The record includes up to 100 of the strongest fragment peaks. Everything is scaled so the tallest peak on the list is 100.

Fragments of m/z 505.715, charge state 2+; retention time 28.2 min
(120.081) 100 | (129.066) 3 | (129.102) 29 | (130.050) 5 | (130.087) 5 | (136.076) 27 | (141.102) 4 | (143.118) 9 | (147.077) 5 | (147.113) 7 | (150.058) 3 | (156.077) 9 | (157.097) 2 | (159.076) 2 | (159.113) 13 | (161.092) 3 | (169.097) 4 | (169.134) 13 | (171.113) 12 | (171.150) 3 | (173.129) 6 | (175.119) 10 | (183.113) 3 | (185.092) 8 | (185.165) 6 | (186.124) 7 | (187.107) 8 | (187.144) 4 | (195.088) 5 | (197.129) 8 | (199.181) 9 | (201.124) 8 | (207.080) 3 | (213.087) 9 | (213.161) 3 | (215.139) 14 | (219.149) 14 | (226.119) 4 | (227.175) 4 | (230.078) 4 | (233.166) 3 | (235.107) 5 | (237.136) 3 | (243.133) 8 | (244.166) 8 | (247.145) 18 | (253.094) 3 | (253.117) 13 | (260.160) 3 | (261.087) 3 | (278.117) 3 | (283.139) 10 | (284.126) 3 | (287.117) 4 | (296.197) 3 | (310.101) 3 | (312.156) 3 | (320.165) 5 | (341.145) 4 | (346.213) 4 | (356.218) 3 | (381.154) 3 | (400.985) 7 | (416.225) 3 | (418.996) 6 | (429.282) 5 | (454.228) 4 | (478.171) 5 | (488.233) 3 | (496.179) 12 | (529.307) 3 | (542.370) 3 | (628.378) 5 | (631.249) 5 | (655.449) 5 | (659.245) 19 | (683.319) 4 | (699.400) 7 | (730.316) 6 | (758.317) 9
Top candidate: HGGEDYVFS, probability 65%
Peak identities: imm. F 120.081, imm. Y 136.076, b2 195.088, y2-H2O 235.107, y2 253.117, b4 381.154, b5-H2O 478.171, b5 496.179, a6 631.249, b6 659.245, a7 730.316, b7 758.317

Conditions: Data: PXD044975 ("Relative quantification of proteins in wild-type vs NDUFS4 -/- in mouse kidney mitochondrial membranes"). The sample was obtained from Mus musculus. Proteins were cut into peptides with trypsin. For these measurements the instrument was Q Exactive HF and fragmentation was done by HCD.